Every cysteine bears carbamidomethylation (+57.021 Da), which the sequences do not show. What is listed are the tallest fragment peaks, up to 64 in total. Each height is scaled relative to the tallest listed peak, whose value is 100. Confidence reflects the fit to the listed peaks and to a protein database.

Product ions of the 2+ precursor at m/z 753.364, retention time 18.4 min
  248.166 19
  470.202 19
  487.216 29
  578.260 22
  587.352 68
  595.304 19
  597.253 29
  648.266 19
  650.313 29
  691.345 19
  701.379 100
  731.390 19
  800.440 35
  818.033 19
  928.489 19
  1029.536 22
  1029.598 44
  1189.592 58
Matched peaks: 248.166 y2, 587.352 y5, 595.304 y10 2+, 650.313 y11-H2O 2+, 701.379 y6, 800.440 y7, 928.489 y8, 1029.536 y9, 1189.592 y10
Peptide: STQCTQVNPLETK - confident, 99%
Theoretical neutral mass: 1504.7192 Da
Share of listed intensity explained: 63%
Backbone bonds with an ion: 7 of 12
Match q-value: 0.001
Organism: Opisthorchis viverrini
Observed mass: 1504.713 Da
Order taken from the database: S1-Q3, P9-E11, T12-K13

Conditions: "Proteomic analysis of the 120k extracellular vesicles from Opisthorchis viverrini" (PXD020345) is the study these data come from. Sample species: Opisthorchis viverrini. Recorded for this sample: material: 120k extracellular vesicles from adult worm excretory/secretory products; medium: RPMI 1640 with 1% glucose; extract: intravesicular cargo proteins (sonication release); fraction: gel slice 1. The proteins underwent trypsin digestion. These spectra were measured on TripleTOF 6600.